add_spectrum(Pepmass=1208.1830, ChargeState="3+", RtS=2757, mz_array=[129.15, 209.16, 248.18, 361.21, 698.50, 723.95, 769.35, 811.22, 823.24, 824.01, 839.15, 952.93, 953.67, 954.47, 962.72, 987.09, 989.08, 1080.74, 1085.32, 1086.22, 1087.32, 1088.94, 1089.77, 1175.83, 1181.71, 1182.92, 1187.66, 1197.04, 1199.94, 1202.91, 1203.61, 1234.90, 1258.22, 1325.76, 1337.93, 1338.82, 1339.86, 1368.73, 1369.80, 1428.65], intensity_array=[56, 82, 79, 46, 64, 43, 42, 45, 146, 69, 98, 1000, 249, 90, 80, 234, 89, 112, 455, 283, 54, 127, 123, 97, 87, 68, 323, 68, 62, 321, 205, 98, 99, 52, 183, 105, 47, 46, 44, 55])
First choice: HANM(+15.99)NMNEDGESTPSSPSEEHTATDNIAFMITK (about even) / HANMNM(+15.99)NEDGESTPSSPSEEHTATDNIAFMITK (about even)
Precursor neutral mass: 3621.527 Da
Peak labels under the best match:
952.93,y17(2+)
823.24,y7
1088.94,y20(2+)
1080.74,b20(2+)
209.16,b2
248.18,y2
1199.94,b22(2+)
129.15,y1-18
1325.76,y12
361.21,y3
811.22,b7-18

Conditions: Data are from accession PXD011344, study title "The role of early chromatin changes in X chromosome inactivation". The sample originates from Mus musculus. Conditions of this sample: strain: TX1072 female embryonic stem cell line or derived clone; material: embryonic stem cell nuclear extract; extract: anti-FLAG immunoprecipitation, on-bead digest. The proteins underwent trypsin digestion. Instrument and fragmentation method: Orbitrap Fusion, HCD. The fragment scans are low resolution (about ±0.5 m/z).